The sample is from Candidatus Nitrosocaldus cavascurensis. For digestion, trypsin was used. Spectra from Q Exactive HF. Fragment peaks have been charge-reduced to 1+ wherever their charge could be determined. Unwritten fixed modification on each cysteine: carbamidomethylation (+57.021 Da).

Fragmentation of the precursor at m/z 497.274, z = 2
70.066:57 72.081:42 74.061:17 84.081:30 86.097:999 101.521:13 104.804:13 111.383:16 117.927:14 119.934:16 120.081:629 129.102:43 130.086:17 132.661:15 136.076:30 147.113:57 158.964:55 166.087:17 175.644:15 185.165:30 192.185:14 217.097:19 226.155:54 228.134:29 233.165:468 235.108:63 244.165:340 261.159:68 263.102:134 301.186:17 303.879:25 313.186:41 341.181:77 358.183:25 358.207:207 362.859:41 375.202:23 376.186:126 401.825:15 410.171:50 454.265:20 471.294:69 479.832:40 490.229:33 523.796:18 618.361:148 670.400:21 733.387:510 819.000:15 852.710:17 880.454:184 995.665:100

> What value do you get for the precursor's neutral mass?
Evaluating 2 × (m/z − 1.00728) gives 992.533 Da.

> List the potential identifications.
LFDFINPK - 99%

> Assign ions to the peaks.
imm P at 70.066; imm K-NH3 at 84.081; imm L/I at 86.097; imm F at 120.081; y1-H2O at 129.102; y1-NH3 at 130.086; y1 at 147.113; y2-H2O at 226.155; int. IN at 228.134; a2 at 233.165; int. FD-CO at 235.108; y2 at 244.165; b2 at 261.159; int. FD at 263.102; y3-NH3 at 341.181; y3 at 358.207; int. FIN at 375.202; b3 at 376.186; int. FDF at 410.171; y4-NH3 at 454.265; y4 at 471.294; int. DFIN at 490.229; y5 at 618.361; y6 at 733.387; y7 at 880.454

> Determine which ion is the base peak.
m/z 86.097 is assigned as imm L/I, that is, the immonium ion of leucine or isoleucine.

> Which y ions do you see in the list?
y1, y2, y3, y4, y5, y6 and y7.